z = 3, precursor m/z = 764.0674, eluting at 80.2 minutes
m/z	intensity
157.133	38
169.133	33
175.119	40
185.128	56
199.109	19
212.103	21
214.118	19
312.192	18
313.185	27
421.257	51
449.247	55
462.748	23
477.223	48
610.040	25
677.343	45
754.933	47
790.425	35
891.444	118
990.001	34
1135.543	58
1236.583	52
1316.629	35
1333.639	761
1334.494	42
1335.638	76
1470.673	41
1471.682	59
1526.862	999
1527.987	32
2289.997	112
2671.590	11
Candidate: LAQPVPTLHPTSEELSIGNMR
Conf.: 0.99
Mods: none | Intensity explained: 50% | Precursor neutral mass: 2289.180 Da | Order not shown by the fragments: L1-A2, P4-V5, P6-L8, S12-E14, S16-I17, G18-M20
Identified fragments: 157.13 (a_2), 175.12 (y_1), 185.13 (b_2), 199.11 (int(PT)), 312.19 (int(PTL)), 313.19 (b_3), 449.25 (int(PTLH)), 477.22 (y_4), 677.34 (y_6), 790.43 (y_7), 891.44 (y_16++), 1135.54 (y_10), 1236.58 (y_11), 1316.63 (y_12-NH3), 1333.64 (y_12), 1470.67 (y_13), 1471.68 (y_13 iso1)

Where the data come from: Cleavage enzyme: trypsin. Acquisition instrument: Orbitrap Fusion Lumos.